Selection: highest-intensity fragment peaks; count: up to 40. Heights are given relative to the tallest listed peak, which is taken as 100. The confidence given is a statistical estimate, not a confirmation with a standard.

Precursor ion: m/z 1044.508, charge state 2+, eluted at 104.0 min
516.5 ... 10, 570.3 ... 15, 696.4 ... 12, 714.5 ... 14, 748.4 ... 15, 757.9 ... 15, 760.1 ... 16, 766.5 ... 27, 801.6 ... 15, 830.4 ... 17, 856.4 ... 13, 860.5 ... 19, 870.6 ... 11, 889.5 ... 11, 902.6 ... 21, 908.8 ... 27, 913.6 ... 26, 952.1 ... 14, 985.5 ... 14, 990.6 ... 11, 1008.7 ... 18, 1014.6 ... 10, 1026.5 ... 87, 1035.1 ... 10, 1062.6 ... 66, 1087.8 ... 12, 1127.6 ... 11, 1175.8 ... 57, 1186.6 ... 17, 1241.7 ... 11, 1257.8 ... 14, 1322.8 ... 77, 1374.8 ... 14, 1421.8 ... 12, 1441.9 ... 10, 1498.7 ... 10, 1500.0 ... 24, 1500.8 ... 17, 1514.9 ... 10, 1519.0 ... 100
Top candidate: FYGSDPVFIC(+57.02)TSATIANPK [99%]
Bonds covered: 9 of 18 | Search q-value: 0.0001 | Protein match: Uncharacterized ATP-dependent helicase YprA (yprA, P50830) | Position in protein: 211-229 | Species: Bacillus subtilis | Neutral mass: 2087.001 Da | Stretches of unproven order: F1-Y2, G3-D5, A13-K19
Assigned peaks:
516.5 ... 10 <unknown>, 570.3 ... 15 <b5>, 696.4 ... 12 <y7-H2O>, 714.5 ... 14 <y7>, 748.4 ... 15 <b7-H2O>, 757.9 ... 15 <unknown>, 760.1 ... 16 <y14²⁺>, 766.5 ... 27 <b7>, 801.6 ... 15 <y8>, 830.4 ... 17 <unknown>, 856.4 ... 13 <unknown>, 860.5 ... 19 <unknown>, 870.6 ... 11 <unknown>, 889.5 ... 11 <y17²⁺>, 902.6 ... 21 <y9>, 908.8 ... 27 <unknown>, 913.6 ... 26 <b8>, 952.1 ... 14 <unknown>, 985.5 ... 14 <unknown>, 990.6 ... 11 <unknown>, 1008.7 ... 18 <unknown>, 1014.6 ... 10 <unknown>, 1026.5 ... 87 <b9>, 1035.1 ... 10 <unknown>, 1062.6 ... 66 <y10>, 1087.8 ... 12 <unknown>, 1127.6 ... 11 <unknown>, 1175.8 ... 57 <y11>, 1186.6 ... 17 <b10>, 1241.7 ... 11 <unknown>, 1257.8 ... 14 <unknown>, 1322.8 ... 77 <y12>, 1374.8 ... 14 <b12>, 1421.8 ... 12 <y13>, 1441.9 ... 10 <unknown>, 1498.7 ... 10 <unknown>, 1500.0 ... 24 <unknown>, 1500.8 ... 17 <unknown>, 1514.9 ... 10 <unknown>, 1519.0 ... 100 <y14>

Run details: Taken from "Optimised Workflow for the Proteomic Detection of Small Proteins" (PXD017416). The sample analysed here came from Bacillus subtilis subsp. subtilis str. 168. Sample conditions: strain: 168 trp+; material: cells; extract: trypsin digest; method: LTQ Orbitrap Elite, CID. Digestion of the proteins employed trypsin. Frag. method: CID. Expect fragment mass errors of up to 0.5 m/z.